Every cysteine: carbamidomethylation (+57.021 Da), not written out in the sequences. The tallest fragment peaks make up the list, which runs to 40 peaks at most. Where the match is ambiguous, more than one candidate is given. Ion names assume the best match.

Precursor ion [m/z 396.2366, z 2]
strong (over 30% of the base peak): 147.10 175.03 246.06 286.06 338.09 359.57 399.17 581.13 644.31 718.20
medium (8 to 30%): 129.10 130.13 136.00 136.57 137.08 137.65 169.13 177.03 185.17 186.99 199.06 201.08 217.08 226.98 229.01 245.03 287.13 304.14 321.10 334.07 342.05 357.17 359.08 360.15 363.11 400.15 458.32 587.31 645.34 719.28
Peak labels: 147.10 y(1) | 246.06 y(2) | 359.08 y(3) | 458.32 y(4) | 587.31 y(5) | 644.31 y(6) | 334.07 b(3) | 129.10 y(1)-H2O | 186.99 b(2)-H2O | 177.03 a(2)
Assignment: FGEVLVK
P(correct): 99%
Modified residues: none
Elemental formula: C38H62N8O10
Precursor error: -0.3 ppm
Species: Trichodesmium erythraeum
Neutral mass: 790.459 Da
Residues whose order the peaks leave open: none

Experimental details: Source species: Trichodesmium erythraeum IMS101. Experimental condition: strain: IMS101. Cleaved with trypsin. The spectra were recorded on Orbitrap Fusion. Low-resolution MS/MS; allow 0.5 m/z on fragment masses.